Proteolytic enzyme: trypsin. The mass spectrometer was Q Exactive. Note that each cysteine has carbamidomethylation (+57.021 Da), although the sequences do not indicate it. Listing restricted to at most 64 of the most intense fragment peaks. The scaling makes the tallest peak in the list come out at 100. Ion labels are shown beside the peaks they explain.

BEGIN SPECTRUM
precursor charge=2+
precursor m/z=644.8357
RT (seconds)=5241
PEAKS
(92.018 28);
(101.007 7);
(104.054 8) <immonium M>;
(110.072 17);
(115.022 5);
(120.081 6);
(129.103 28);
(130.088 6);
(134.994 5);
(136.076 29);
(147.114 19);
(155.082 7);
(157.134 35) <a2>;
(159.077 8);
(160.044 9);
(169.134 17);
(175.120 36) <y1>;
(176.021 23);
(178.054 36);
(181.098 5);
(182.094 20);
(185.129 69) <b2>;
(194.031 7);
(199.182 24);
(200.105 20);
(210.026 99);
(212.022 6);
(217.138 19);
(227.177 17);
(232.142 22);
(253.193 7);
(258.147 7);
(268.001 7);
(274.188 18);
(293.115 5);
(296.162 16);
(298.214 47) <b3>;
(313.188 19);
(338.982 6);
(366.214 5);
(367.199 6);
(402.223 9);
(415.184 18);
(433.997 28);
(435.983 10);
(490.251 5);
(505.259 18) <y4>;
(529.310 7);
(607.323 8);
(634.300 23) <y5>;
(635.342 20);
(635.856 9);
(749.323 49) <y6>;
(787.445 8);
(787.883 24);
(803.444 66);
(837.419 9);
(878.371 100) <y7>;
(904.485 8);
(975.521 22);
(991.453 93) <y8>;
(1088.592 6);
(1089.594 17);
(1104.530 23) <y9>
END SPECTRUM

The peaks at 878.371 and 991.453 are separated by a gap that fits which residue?
The observed gap, 113.082, agrees with the residue mass of leucine or isoleucine (L/I), 113.084.

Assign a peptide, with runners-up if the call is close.
* LAILEDEMQAR 90%

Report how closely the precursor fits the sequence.
By calculation the m/z is 644.8319, which means an error of +5.9 ppm.

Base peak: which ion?
For m/z 878.371, the assignment is y7: the last 7 residues (EDEMQAR), charge 1+.

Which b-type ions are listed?
b2 and b3.

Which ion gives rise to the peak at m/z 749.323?
At m/z 749.323: y6, corresponding to the last 6 residues (DEMQAR), charge 1+.